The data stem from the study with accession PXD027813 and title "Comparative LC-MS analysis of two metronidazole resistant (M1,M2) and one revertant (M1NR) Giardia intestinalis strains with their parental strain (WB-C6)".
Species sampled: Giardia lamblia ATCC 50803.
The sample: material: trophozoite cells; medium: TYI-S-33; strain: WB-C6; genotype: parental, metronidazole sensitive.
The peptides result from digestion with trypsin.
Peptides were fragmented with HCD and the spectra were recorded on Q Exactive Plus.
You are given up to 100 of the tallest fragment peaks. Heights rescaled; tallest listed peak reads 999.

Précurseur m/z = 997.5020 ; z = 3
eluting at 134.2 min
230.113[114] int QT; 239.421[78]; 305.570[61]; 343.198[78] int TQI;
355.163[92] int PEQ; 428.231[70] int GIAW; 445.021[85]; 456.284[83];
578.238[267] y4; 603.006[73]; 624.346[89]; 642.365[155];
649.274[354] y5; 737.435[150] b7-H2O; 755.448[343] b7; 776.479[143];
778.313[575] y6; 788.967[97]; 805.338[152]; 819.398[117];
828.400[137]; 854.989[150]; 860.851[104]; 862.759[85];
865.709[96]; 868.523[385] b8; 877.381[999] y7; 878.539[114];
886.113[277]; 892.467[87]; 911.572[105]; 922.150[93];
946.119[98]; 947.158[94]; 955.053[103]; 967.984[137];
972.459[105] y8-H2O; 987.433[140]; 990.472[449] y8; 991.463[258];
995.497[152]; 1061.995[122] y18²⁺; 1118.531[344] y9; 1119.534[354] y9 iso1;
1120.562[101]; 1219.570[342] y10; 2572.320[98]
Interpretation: ILTGIAWIPEQTFSDVTQIVEAC[+57.0215]NER [high]
Chemical formula: C132H208N34O43S; Calculated monoisotopic mass: 2989.4855 Da; Precursor error: -0.5 ppm; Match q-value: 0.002; From protein: V-type proton ATPase subunit a (GL50803_0018470, A8BGB4); Location: 355-380; Protein's organism: Giardia intestinalis; Neutral mass: 2989.484 Da